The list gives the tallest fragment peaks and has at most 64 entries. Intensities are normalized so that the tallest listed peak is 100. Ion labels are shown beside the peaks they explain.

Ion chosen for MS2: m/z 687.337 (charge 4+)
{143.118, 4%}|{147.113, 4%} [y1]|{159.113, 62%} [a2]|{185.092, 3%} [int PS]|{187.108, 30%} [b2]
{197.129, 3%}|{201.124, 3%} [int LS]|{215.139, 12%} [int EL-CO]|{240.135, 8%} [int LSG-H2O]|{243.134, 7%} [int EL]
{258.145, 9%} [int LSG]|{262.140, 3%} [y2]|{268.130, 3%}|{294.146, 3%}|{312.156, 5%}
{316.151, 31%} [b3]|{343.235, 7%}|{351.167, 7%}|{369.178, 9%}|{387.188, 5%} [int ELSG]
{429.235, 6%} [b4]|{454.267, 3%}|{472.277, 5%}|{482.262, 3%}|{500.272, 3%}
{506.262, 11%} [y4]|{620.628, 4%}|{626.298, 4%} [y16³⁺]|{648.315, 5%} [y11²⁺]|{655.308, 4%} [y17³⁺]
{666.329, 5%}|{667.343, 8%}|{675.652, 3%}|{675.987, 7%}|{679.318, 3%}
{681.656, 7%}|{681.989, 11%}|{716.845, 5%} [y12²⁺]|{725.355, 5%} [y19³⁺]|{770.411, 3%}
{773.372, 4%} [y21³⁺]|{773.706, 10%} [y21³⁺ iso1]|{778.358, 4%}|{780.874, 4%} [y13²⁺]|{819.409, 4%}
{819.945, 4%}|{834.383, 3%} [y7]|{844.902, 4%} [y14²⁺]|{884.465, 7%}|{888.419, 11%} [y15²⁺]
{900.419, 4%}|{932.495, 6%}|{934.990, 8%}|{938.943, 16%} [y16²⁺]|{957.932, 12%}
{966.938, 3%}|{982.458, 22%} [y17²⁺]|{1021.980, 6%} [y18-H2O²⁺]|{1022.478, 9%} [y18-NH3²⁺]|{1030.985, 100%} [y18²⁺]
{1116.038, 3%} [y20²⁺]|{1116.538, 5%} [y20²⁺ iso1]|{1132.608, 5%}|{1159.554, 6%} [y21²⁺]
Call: SVELSGLPSTSQQHFARSPAC(+57.02)PFDK (confidence 0.99)
Elemental formula: C119H184N34O39S; Calculated mass: 2745.3181 Da; Bonds covered: 17 of 24; Source protein: Transcription regulator protein BACH2 (BACH2, Q9BYV9); Location: 350-374; Protein's organism: Homo sapiens; Measured neutral mass: 2745.319 Da; Residues the ladder does not order: S1-V2, F15-S18, P19-C21, P22-F23

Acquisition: Species in the dataset: Homo sapiens and Mus musculus. Experimental condition: genotype: JMJD5 catalytically dead mutant. Enzyme: trypsin. Data were collected with HCD fragmentation on Orbitrap Fusion Lumos.